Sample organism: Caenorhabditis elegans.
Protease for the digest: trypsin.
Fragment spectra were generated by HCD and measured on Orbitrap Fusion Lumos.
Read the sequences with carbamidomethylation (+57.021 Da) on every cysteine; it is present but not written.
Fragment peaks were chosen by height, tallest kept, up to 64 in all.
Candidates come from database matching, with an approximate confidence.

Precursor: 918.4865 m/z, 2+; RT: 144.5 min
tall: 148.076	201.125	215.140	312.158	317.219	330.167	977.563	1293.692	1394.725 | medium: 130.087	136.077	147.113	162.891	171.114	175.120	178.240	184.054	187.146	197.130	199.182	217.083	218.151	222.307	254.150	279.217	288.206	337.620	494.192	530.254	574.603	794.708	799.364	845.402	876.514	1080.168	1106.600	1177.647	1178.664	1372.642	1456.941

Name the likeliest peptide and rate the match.
LTDLTDAETADLFIVAK 0.99

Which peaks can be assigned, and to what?
147.113: y1+
218.151: y2+
317.219: y3+
876.514: y8+
977.563: y9+
1106.600: y10+
1177.647: y11+
215.140: b2+
330.167: b3+
130.087: y1-NH3+
201.125: y2-NH3+
197.130: b2-H2O+
312.158: b3-H2O+
187.146: a2+
171.114: int VA
217.083: int TD

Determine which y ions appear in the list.
y1, y2, y3, y8, y9, y10 and y11.

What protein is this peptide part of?
Nitrilase and fragile histidine triad fusion protein NitFhit (nft-1, O76463), residues 343 to 359.

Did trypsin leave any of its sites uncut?
It has none.